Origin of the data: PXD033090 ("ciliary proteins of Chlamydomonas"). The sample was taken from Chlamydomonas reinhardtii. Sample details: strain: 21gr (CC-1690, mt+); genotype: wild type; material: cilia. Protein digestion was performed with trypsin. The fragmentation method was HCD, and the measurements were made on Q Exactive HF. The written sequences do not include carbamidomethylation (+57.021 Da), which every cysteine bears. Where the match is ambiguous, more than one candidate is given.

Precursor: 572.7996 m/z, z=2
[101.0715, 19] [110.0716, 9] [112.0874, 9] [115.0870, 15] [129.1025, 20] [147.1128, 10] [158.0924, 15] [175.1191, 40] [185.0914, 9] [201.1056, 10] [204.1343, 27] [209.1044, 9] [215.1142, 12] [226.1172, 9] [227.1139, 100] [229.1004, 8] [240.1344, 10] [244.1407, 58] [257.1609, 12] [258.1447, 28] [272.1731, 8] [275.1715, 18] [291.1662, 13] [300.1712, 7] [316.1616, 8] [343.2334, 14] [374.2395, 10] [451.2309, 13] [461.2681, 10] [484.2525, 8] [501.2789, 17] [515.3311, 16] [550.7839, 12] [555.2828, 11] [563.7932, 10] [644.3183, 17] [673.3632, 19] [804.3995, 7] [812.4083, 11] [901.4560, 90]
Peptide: SRPMTAPATGR
Conf.: 0.99
Modifications: none; Molecular formula: C46H81N17O15S; Source protein: Uncharacterized protein (CHLRE_01g009850v5, A0A2K3E5B7); Position in protein: 747-757; Species: Chlamydomonas reinhardtii
Interpreted peaks:
m/z 112.0874: Imm-R-NH3
m/z 158.0924: y1-NH3
m/z 175.1191: y1
m/z 201.1056: PM-CO internal
m/z 215.1142: y2-NH3
m/z 227.1139: b2-NH3
m/z 229.1004: PM internal
m/z 240.1344: APA internal
m/z 244.1407: b2
m/z 316.1616: y3-NH3
m/z 451.2309: y9²⁺
m/z 484.2525: y5-NH3
m/z 501.2789: y5
m/z 555.2828: y6-NH3
m/z 563.7932: precursor-H2O²⁺
m/z 644.3183: b6
m/z 673.3632: y7
m/z 804.3995: y8
m/z 812.4083: b8
m/z 901.4560: y9